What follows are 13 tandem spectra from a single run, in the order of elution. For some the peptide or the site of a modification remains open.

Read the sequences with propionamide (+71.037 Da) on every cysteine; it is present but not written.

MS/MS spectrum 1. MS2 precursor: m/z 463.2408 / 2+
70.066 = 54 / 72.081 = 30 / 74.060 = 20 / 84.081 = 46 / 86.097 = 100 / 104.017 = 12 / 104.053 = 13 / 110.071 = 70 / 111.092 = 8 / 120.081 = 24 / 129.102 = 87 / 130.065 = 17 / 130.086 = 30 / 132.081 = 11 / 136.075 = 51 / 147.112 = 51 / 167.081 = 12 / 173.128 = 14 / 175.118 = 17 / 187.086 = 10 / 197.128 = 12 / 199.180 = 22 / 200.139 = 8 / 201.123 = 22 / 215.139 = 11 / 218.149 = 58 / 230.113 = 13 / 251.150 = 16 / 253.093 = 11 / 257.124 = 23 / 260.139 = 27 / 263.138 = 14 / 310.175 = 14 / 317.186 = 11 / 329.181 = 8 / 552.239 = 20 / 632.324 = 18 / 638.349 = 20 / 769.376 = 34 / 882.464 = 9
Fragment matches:
y_1: 147.112
y_2: 218.149
y_6: 632.324
y_7: 769.376
y_1-17: 130.086
y_2-18: 200.139
y_2-17: 201.123
a_1: 129.102
internal HD: 253.093
K-17 immonium: 84.081
L/I immonium: 86.097
H immonium: 110.071
Candidate peptides: {"(carb)-LHDALDAK": "90%"}
Share of listed intensity explained: 51%; Cleavages seen: 4 of 7; Organism: Homo sapiens; Measured neutral mass: 924.467 Da; Stretches of unproven order: D3-D6

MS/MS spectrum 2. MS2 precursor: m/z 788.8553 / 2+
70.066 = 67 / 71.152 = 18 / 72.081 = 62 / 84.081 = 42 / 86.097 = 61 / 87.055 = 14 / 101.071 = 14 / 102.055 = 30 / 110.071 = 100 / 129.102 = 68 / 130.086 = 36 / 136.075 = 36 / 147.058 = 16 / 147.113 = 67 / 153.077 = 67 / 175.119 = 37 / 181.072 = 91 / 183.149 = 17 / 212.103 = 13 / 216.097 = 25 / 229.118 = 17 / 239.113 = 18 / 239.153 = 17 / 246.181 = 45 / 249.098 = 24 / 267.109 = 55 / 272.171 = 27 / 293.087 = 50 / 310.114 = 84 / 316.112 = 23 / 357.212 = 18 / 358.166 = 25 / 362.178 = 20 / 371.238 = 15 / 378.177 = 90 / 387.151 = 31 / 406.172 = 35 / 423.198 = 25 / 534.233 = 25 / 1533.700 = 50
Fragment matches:
y_1: 147.113
y_2: 246.181
b_1: 181.072
b_2: 310.114
b_3: 423.198
y_1-18: 129.102
y_1-17: 130.086
y_3-18: 357.212
b_4-17: 534.233
a_1: 153.077
internal EV: 229.118
V immonium: 72.081
K-17 immonium: 84.081
L/I immonium: 86.097
N immonium: 87.055
Q immonium: 101.071
E immonium: 102.055
H immonium: 110.071
Y immonium: 136.075
Candidate peptides: {"(carb)-HELQANCYEEVK": "35%"}
Measured neutral mass: 1575.696 Da

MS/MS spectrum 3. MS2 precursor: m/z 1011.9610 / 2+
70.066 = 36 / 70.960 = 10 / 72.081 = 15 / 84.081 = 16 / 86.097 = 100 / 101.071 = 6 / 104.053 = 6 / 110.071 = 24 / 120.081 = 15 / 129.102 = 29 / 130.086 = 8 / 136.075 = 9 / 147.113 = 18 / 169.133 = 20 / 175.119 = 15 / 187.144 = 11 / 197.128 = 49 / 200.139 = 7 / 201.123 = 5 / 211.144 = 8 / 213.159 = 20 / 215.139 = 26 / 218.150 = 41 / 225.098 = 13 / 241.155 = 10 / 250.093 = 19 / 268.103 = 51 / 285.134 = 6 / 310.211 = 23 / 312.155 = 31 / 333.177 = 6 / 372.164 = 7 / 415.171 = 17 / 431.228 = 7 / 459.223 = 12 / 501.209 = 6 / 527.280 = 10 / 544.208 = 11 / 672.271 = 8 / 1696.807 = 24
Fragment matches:
y_1: 175.119
b_2: 268.103
b_3: 415.171
b_4: 544.208
b_5: 672.271
b_2-18: 250.093
internal QWG: 372.164
internal EQWG: 501.209
V immonium: 72.081
L/I immonium: 86.097
Q immonium: 101.071
M immonium: 104.053
H immonium: 110.071
F immonium: 120.081
Candidate peptides: {"(carb)-SHFEQWGTLTDCVVMR": "35%"}
Measured neutral mass: 2021.907 Da

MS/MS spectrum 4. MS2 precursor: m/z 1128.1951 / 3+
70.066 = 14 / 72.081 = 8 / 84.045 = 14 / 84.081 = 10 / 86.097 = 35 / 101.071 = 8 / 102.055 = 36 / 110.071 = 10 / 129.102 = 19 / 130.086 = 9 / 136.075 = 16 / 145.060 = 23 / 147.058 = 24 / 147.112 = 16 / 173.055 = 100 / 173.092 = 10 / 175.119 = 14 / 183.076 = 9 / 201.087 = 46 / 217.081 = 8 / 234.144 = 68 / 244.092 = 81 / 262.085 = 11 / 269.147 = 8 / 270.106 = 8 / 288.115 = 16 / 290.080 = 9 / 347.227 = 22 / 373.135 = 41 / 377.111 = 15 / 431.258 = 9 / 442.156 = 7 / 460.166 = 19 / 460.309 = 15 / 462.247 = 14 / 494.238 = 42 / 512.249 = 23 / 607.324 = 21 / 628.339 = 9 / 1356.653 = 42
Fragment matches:
y_1: 147.112
y_2: 234.144
y_3: 347.227
y_4: 460.309
b_1: 173.055
b_2: 244.092
b_3: 373.135
b_4: 460.166
y_1-18: 129.102
y_1-17: 130.086
b_4-18: 442.156
a_1: 145.060
internal AE-28: 173.092
internal AE-18: 183.076
internal AE: 201.087
internal ES: 217.081
internal SC: 262.085
internal CD: 290.080
internal SCD: 377.111
E-18 immonium: 84.045
K-17 immonium: 84.081
L/I immonium: 86.097
Q immonium: 101.071
E immonium: 102.055
H immonium: 110.071
Candidate peptides: {"(carb)-EAESCDCLQGFQLTHSLGGGTGSGMGTLLISK": "20%", "(carb)-EAESCDCLQGFQLTHSLGGGTGSGMGTLLLSK": "20%"}
Mass alone cannot separate the I and L versions.
Measured neutral mass: 3381.563 Da

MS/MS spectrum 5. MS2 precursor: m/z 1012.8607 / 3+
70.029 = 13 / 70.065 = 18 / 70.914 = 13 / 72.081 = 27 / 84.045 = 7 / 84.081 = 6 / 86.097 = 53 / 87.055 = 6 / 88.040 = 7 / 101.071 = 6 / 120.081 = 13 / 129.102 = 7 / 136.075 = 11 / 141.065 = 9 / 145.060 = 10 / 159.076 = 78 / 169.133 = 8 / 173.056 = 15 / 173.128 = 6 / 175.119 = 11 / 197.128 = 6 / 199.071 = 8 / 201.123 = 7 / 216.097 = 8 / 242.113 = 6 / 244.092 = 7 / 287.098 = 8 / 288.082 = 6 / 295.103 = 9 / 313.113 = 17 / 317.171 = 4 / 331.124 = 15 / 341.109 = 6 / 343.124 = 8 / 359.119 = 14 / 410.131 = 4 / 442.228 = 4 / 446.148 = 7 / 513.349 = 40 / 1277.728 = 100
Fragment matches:
y_1: 175.119
y_4: 513.349
y_11: 1277.728
b_2: 173.056
b_3: 288.082
b_4: 359.119
b_5: 446.148
b_4-18: 341.109
a_1: 88.040
a_2: 145.060
a_4: 331.124
internal AS-18: 141.065
internal AS: 159.076
internal ASG: 216.097
internal GN(deam)A: 244.092
internal PTDK: 442.228
P immonium: 70.065
E-18 immonium: 84.045
K-17 immonium: 84.081
L/I immonium: 86.097
Candidate peptides: {"DGN(deam)ASGTTLLEALDCILPPTRPTDKPLR": "85%"}
Share of listed intensity explained: 69%; Cleavages seen: 7 of 27; Measured neutral mass: 3035.560 Da; Stretches of unproven order: D1-G2, G6-L17, P18-D24, K25-L27

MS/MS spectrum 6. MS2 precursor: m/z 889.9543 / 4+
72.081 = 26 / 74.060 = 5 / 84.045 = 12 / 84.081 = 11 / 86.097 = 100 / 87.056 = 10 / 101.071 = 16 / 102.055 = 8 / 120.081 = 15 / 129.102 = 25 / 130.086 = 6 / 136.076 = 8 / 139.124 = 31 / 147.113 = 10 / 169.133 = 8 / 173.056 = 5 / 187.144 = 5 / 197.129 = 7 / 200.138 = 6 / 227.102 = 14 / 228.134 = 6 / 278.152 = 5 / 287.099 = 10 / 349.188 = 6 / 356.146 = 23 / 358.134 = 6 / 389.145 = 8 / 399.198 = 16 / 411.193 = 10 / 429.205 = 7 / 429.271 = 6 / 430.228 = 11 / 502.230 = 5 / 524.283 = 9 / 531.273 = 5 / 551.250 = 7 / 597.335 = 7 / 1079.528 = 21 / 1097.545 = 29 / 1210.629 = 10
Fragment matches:
y_1: 147.113
y_1(2+): 74.060
y_2: 278.152
y_3: 349.188
y_5: 551.250
b_10: 1097.545
b_11: 1210.629
y_1-18: 129.102
y_1-17: 130.086
b_10-18: 1079.528
a_1: 101.071
internal PV-28: 169.133
internal N(deam)G: 173.056
internal PV: 197.129
internal QV-28: 200.138
internal PE: 227.102
internal QV: 228.134
internal PEE: 356.146
V immonium: 72.081
E-18 immonium: 84.045
K-17 immonium: 84.081
L/I immonium: 86.097
N immonium: 87.056
E immonium: 102.055
Candidate peptides: {"QSKPVTTPEEIAQVATISAN(deam)GDKEIGNIISDAMK": "45%", "QSKPVTTPEEIAQVATISANGDKEIGN(deam)IISDAMK": "10%"}
The peaks do not settle the modification site.
Measured neutral mass: 3555.788 Da

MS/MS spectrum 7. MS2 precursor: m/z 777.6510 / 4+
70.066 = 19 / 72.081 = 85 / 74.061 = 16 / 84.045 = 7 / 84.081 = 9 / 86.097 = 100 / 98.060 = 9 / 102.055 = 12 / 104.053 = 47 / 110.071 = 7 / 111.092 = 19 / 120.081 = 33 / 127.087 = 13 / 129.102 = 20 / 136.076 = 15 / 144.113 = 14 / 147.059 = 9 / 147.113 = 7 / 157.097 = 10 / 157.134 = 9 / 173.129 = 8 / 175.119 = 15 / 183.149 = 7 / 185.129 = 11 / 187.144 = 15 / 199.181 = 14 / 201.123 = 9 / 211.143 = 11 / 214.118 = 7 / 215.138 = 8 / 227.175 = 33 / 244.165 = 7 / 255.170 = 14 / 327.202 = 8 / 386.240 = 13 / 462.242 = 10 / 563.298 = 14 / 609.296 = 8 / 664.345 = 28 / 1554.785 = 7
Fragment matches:
y_1: 175.119
y_4: 563.298
y_5: 664.345
b_2: 215.138
b_3: 386.240
a_1: 74.061
a_2: 187.144
internal GV-28: 129.102
internal GV: 157.097
internal VT-28: 173.129
internal VT: 201.123
P immonium: 70.066
V immonium: 72.081
L/I immonium: 86.097
M immonium: 104.053
H immonium: 110.071
Y immonium: 136.076
Candidate peptides: {"TLK(carb)LTTPTYGDLNHLVSATMSGVTTCLR": "35%"}
Measured neutral mass: 3106.575 Da

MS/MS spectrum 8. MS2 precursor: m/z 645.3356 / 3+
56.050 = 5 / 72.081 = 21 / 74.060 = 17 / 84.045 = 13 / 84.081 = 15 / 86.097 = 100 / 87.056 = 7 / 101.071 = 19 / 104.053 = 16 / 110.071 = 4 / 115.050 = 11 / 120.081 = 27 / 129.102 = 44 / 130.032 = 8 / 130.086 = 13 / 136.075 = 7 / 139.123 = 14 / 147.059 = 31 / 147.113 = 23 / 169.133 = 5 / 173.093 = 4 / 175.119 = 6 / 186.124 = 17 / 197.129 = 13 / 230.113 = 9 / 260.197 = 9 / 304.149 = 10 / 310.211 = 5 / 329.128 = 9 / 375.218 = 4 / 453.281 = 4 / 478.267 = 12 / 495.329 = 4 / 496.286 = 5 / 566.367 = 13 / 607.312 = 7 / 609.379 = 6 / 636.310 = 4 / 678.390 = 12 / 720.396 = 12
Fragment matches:
y_1: 147.113
y_1(2+): 74.060
y_2: 260.197
y_4: 478.267
y_5: 607.312
y_6: 720.396
b_1: 115.050
b_5: 496.286
b_6: 609.379
y_1-18: 129.102
y_1-17: 130.086
a_1: 87.056
internal PV-28: 169.133
internal AT: 173.093
internal GK: 186.124
internal PV: 197.129
internal TQ: 230.113
internal PVI: 310.211
V immonium: 72.081
E-18 immonium: 84.045
K-17 immonium: 84.081
L/I immonium: 86.097
Q immonium: 101.071
M immonium: 104.053
Candidate peptides: {"(carb)-AGKPVICATQMLESMIK": "75%"}
Measured neutral mass: 1932.985 Da

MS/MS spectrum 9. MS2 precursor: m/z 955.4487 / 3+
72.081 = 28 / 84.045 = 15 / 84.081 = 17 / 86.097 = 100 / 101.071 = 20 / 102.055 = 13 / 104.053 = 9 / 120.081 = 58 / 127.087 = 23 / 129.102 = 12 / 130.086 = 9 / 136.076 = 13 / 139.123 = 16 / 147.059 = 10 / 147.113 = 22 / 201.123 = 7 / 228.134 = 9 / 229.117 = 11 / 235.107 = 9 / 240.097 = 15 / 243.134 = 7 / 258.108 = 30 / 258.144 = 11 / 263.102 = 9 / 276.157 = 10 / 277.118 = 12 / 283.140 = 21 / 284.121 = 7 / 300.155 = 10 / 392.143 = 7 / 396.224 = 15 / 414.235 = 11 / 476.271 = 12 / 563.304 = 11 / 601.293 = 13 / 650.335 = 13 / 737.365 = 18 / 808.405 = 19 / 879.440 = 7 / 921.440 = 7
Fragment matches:
y_1: 147.113
y_2: 276.157
y_4: 476.271
y_5: 563.304
y_6: 650.335
y_7: 737.365
y_8: 808.405
y_9: 879.440
b_3: 414.235
b_7: 921.440
y_1-18: 129.102
y_1-17: 130.086
y_2-18: 258.144
b_2-18: 283.140
b_2-17: 284.121
b_3-18: 396.224
internal SL: 201.123
internal LD: 229.117
internal DF-28: 235.107
internal EQ-18: 240.097
internal LE: 243.134
internal EQ: 258.108
internal DF: 263.102
internal FE: 277.118
internal ALD: 300.155
internal DFE: 392.143
V immonium: 72.081
E-18 immonium: 84.045
K-17 immonium: 84.081
L/I immonium: 86.097
Q immonium: 101.071
E immonium: 102.055
M immonium: 104.053
F immonium: 120.081
Y immonium: 136.076
Candidate peptides: {"(carb)-EKLCYVALDFEQEMATAASSSSLEK": "20%", "EK(carb)LCYVALDFEQEMATAASSSSLEK": "15%"}
The peaks do not settle the modification site.
Measured neutral mass: 2863.324 Da

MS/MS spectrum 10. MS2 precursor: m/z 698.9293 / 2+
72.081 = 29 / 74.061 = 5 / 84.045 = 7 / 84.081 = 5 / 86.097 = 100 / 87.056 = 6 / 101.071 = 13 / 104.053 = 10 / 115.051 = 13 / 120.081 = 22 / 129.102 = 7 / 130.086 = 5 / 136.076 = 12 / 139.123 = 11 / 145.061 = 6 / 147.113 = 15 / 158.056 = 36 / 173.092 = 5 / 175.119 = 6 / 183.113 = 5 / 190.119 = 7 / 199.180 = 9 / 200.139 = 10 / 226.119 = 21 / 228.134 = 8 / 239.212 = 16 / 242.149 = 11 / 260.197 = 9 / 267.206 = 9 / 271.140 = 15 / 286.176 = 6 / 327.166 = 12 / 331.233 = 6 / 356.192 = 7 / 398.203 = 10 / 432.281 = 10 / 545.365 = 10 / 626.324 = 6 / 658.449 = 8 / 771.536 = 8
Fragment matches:
y_1: 147.113
y_2: 260.197
y_3: 331.233
y_4: 432.281
y_5: 545.365
y_6: 658.449
y_7: 771.536
b_1: 158.056
b_2: 271.140
b_5: 626.324
y_1-18: 129.102
y_1-17: 130.086
internal TA: 173.092
internal NL-28: 200.139
internal NL: 228.134
internal LQ: 242.149
internal LTA: 286.176
internal LQN: 356.192
T immonium: 74.061
Q-17 immonium: 84.045
K-17 immonium: 84.081
L/I immonium: 86.097
N immonium: 87.056
Q immonium: 101.071
Candidate peptides: {"(carb)-NLQNLLILTAIK": "90%"}
Share of listed intensity explained: 62%; Cleavages seen: 9 of 11; Measured neutral mass: 1395.844 Da; Stretches of unproven order: Q3-L5

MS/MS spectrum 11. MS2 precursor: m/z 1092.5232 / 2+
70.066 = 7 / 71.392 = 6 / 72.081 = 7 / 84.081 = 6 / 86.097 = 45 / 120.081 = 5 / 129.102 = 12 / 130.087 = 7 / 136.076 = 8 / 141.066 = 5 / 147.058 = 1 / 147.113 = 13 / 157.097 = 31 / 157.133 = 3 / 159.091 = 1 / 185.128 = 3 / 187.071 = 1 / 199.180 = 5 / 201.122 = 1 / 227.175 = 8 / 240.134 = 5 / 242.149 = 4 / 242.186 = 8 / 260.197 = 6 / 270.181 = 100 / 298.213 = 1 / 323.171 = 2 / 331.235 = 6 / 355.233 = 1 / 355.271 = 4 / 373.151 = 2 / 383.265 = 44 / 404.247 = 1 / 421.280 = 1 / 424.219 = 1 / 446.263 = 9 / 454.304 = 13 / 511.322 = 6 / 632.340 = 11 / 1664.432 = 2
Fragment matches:
y_1: 147.113
y_2: 260.197
y_3: 331.235
y_4: 446.263
y_5: 632.340
b_1: 157.097
b_2: 270.181
b_3: 383.265
b_4: 454.304
b_5: 511.322
y_1-17: 130.087
a_1: 129.102
a_2: 242.186
a_3: 355.271
internal LA-28: 157.133
internal LA: 185.128
internal DA: 187.071
internal LL-28: 199.180
internal LL: 227.175
internal LAG: 242.149
internal LLA: 298.213
internal LLAG: 355.233
internal WDA: 373.151
V immonium: 72.081
K-17 immonium: 84.081
L/I immonium: 86.097
F immonium: 120.081
Y immonium: 136.076
W immonium: 159.091
Candidate peptides: {"(carb)-LLLAGYDDFNCNVWDALK": "90%"}
Share of listed intensity explained: 92%; Cleavages seen: 10 of 17; Organism: Homo sapiens; Measured neutral mass: 2183.032 Da; Stretches of unproven order: Y6-V13

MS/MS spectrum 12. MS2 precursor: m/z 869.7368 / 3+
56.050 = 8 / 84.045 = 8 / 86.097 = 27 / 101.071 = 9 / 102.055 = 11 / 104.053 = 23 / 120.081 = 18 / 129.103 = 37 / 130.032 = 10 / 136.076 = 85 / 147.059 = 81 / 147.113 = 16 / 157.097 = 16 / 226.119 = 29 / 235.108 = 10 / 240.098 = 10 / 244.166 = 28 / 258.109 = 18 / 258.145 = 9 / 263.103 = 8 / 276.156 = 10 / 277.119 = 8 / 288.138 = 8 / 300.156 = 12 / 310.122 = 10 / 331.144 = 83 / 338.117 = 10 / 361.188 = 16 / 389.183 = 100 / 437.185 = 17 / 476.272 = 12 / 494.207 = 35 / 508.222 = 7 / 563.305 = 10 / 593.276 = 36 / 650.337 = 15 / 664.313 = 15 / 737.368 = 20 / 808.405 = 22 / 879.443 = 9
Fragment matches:
y_1: 147.113
y_2: 276.156
y_4: 476.272
y_5: 563.305
y_6: 650.337
y_7: 737.368
y_8: 808.405
y_9: 879.443
b_1: 157.097
b_2: 331.144
b_3: 494.207
b_4: 593.276
b_5: 664.313
y_2-18: 258.145
a_1: 129.103
internal DF-28: 235.108
internal EQ-18: 240.098
internal EQ: 258.109
internal DF: 263.103
internal FE: 277.119
internal ALD: 300.156
internal CY-28: 310.122
internal CY: 338.117
internal CYV: 437.185
internal CYVA: 508.222
E-18 immonium: 84.045
L/I immonium: 86.097
Q immonium: 101.071
E immonium: 102.055
M immonium: 104.053
F immonium: 120.081
Y immonium: 136.076
Candidate peptides: {"(carb)-LCYVALDFEQEMATAASSSSLEK": "90%"}
Share of listed intensity explained: 70%; Cleavages seen: 13 of 22; Measured neutral mass: 2606.189 Da; Stretches of unproven order: L6-T14, S20-L21

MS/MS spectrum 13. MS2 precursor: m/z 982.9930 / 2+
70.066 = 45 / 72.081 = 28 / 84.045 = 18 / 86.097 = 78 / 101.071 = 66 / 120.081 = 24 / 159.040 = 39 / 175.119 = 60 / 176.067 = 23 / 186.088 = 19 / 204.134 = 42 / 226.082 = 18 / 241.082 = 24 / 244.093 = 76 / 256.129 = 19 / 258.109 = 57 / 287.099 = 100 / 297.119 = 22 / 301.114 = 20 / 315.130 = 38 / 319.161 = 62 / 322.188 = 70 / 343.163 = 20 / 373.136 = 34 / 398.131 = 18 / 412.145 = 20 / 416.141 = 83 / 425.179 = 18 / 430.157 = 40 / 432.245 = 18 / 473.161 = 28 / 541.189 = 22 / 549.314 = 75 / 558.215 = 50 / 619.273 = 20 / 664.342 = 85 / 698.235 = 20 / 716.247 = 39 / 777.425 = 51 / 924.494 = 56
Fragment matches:
y_1: 175.119
y_2: 322.188
y_4: 549.314
y_5: 664.342
y_6: 777.425
y_7: 924.494
b_1: 159.040
b_2: 287.099
b_3: 416.141
b_4: 473.161
b_6: 716.247
b_3-18: 398.131
b_6-18: 698.235
internal GQ: 186.088
internal QD: 244.093
internal QE: 258.109
internal QEG-18: 297.119
internal GQD: 301.114
internal QEG: 315.130
internal QDV: 343.163
internal EGQD: 430.157
V immonium: 72.081
E-18 immonium: 84.045
L/I immonium: 86.097
Q immonium: 101.071
F immonium: 120.081
Candidate peptides: {"(carb)-DQEGQDVLLFIDNIFR": "85%"}
Share of listed intensity explained: 75%; Cleavages seen: 11 of 15; Organism: Homo sapiens; Measured neutral mass: 1963.971 Da; Stretches of unproven order: Q5-D6, V7-L9, N13-I14

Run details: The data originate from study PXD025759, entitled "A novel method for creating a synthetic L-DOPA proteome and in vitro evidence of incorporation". Derived from Homo sapiens. Sample conditions: strain: SH-SY5Y; material: cell lysate tryptic digest (pooled, untreated cells); treatment: none (unconverted control digest); dose: none. The protease used was trypsin. The data come from Q Exactive.